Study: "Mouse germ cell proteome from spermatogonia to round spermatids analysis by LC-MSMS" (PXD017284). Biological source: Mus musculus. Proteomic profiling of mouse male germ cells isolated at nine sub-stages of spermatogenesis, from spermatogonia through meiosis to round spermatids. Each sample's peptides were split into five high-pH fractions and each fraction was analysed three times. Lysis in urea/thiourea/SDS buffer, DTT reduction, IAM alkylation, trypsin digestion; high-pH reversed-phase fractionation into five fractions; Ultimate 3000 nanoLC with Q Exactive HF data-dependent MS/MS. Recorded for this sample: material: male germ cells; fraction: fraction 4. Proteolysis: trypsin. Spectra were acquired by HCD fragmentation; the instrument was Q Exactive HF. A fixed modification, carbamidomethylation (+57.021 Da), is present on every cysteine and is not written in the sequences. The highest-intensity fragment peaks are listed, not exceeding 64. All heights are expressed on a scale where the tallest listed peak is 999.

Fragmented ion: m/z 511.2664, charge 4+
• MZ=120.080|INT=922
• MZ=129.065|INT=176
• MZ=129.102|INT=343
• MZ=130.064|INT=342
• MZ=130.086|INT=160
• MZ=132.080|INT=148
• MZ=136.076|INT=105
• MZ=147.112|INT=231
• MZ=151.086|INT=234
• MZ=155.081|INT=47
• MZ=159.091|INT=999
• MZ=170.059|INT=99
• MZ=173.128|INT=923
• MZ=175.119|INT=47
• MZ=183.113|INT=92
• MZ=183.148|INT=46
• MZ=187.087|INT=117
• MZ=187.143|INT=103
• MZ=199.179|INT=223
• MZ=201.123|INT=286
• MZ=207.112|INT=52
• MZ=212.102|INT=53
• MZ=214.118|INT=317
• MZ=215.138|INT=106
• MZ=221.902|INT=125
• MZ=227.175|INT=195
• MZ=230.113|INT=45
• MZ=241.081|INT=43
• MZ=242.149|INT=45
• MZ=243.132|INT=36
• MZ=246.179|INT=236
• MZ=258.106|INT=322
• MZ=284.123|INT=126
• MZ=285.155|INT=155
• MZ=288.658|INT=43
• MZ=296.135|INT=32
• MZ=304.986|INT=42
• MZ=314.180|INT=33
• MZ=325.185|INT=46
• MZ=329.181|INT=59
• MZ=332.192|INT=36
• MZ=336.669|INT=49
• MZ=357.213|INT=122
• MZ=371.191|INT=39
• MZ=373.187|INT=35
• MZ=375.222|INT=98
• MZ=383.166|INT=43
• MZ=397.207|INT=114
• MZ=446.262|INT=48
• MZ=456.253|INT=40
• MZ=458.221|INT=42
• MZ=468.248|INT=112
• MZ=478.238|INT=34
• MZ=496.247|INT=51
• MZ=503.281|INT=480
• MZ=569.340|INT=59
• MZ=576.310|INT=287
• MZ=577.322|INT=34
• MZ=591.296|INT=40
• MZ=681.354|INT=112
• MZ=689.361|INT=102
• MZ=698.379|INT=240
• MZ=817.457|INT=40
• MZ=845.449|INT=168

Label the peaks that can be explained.
y1 +K at 147.112; y2 +V at 246.179; y3 +E at 375.222; y4 +A at 446.262; y5 +G at 503.281; y6 +W at 689.361; b2 +SL at 201.123; b3 +Q at 329.181; b4 +E at 458.221; y1-H2O at 129.102; y1-NH3 at 130.086; y3-H2O at 357.213; y6-NH3²⁺ at 336.669; b2-H2O at 183.113; a2 at 173.128; prec³⁺ at 681.354; GAE internal at 258.106; SAH internal at 296.135; LQE internal at 371.191; SAHS internal at 383.166; imm. W at 159.091

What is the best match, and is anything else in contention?
  SLQELLSAHSLSSWGAEVK - near certain
Probable co-eluting peptide: RIDALEFLPFQGK (3+), giving y3 at 332.192; b4 at 456.253; b5 at 569.340; y5 at 576.310; b6 at 698.379; b7 at 845.449